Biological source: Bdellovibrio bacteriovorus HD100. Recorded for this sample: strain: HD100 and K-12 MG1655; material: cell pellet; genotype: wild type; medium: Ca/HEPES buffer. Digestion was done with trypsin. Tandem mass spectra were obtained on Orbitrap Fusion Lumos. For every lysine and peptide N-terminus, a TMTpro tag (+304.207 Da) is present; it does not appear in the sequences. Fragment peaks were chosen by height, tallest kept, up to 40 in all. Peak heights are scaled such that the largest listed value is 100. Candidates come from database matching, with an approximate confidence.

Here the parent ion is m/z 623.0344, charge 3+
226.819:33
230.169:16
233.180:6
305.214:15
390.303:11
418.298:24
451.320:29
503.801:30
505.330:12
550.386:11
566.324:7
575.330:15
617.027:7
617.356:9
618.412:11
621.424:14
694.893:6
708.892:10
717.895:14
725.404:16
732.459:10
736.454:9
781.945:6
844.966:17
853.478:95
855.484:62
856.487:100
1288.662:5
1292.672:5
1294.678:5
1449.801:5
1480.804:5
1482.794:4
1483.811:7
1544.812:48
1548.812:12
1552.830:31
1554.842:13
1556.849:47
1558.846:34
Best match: ISLNENRDAVK, 99%
Mods: only the fixed ones; Elemental formula: C68[13C]14H141N19[15N]4O25; Calculated mass: 1866.0820 Da; Precursor mass error: -0.3 ppm; Intensity explained: 28%; Cleavages seen: 9 of 10; Source protein: Branched-chain amino acid ABC transporter, amino acid-binding protein (Bd3385, Q6MHZ9); Residues: 343-353; Stretches of unproven order: N6-R7
Explained peaks: y1 = 451.320, y2 = 550.386, y3 = 621.424, y4 = 736.454, y6²⁺ = 503.801, y10 = 1449.801, y10²⁺ = 725.404, b1 = 418.298, b2 = 505.330, b3 = 618.412, b4 = 732.459, b7²⁺ = 566.324, b10²⁺ = 708.892, a1 = 390.303, precursor-H2O³⁺ = 617.027, precursor-NH3³⁺ = 617.356, intact tag = 305.214